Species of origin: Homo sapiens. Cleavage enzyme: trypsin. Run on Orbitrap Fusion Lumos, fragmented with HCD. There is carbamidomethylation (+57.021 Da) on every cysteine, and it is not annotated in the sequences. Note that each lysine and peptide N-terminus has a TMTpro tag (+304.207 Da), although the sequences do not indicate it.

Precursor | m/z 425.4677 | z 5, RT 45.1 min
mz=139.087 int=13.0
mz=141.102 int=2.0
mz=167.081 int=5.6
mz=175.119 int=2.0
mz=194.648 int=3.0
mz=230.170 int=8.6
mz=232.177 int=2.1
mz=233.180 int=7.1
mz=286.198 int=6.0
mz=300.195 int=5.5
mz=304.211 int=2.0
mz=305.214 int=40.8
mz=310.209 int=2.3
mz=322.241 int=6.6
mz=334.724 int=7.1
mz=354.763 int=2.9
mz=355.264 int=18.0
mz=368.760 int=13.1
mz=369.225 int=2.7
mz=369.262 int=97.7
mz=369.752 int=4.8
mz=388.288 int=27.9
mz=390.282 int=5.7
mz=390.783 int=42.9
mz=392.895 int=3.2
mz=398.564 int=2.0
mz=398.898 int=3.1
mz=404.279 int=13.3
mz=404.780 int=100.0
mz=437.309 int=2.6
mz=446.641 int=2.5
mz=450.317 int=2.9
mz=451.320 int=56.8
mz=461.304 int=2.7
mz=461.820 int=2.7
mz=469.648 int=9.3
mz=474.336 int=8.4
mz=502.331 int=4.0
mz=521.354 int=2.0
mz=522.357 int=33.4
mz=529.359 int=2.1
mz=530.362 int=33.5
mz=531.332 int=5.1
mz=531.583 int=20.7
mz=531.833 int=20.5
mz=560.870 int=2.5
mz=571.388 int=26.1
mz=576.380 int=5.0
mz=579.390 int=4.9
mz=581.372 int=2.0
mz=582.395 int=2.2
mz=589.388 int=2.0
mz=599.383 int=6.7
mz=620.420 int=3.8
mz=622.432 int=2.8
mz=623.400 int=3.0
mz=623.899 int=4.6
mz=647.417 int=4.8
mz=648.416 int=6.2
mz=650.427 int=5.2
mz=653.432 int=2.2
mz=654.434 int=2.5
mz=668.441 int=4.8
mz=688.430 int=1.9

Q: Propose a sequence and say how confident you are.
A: KAPKS[Phospho]PAK
ID confidence: 99%
Not ruled out: none

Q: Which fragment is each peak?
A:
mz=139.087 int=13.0 ?
mz=141.102 int=2.0 ?
mz=167.081 int=5.6 ?
mz=175.119 int=2.0 ?
mz=194.648 int=3.0 ?
mz=230.170 int=8.6 ?
mz=232.177 int=2.1 ?
mz=233.180 int=7.1 ?
mz=286.198 int=6.0 ?
mz=300.195 int=5.5 ?
mz=304.211 int=2.0 ?
mz=305.214 int=40.8 intact tag
mz=310.209 int=2.3 y3²⁺
mz=322.241 int=6.6 ?
mz=334.724 int=7.1 ?
mz=354.763 int=2.9 ?
mz=355.264 int=18.0 ?
mz=368.760 int=13.1 ?
mz=369.225 int=2.7 ?
mz=369.262 int=97.7 b1²⁺
mz=369.752 int=4.8 ?
mz=388.288 int=27.9 ?
mz=390.282 int=5.7 ?
mz=390.783 int=42.9 ?
mz=392.895 int=3.2 ?
mz=398.564 int=2.0 ?
mz=398.898 int=3.1 ?
mz=404.279 int=13.3 ?
mz=404.780 int=100.0 b2²⁺
mz=437.309 int=2.6 ?
mz=446.641 int=2.5 b4³⁺
mz=450.317 int=2.9 ?
mz=451.320 int=56.8 y1
mz=461.304 int=2.7 ?
mz=461.820 int=2.7 ?
mz=469.648 int=9.3 ?
mz=474.336 int=8.4 ?
mz=502.331 int=4.0 ?
mz=521.354 int=2.0 ?
mz=522.357 int=33.4 y2
mz=529.359 int=2.1 ?
mz=530.362 int=33.5 ?
mz=531.332 int=5.1 ?
mz=531.583 int=20.7 p⁴⁺
mz=531.833 int=20.5 p⁴⁺+i
mz=560.870 int=2.5 y5-H3PO4²⁺
mz=571.388 int=26.1 ?
mz=576.380 int=5.0 ?
mz=579.390 int=4.9 ?
mz=581.372 int=2.0 ?
mz=582.395 int=2.2 ?
mz=589.388 int=2.0 ?
mz=599.383 int=6.7 ?
mz=620.420 int=3.8 ?
mz=622.432 int=2.8 ?
mz=623.400 int=3.0 ?
mz=623.899 int=4.6 ?
mz=647.417 int=4.8 ?
mz=648.416 int=6.2 ?
mz=650.427 int=5.2 ?
mz=653.432 int=2.2 ?
mz=654.434 int=2.5 ?
mz=668.441 int=4.8 ?
mz=688.430 int=1.9 y4-H3PO4

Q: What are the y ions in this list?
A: y1, y2 and y3.

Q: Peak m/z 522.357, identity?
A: The ion y2 accounts for m/z 522.357: the last 2 residues (AK), charge 1+.

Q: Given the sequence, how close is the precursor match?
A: The m/z should be 425.4677 in theory, so the error is 0.0 ppm.

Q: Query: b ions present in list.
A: b1, b2 and b4.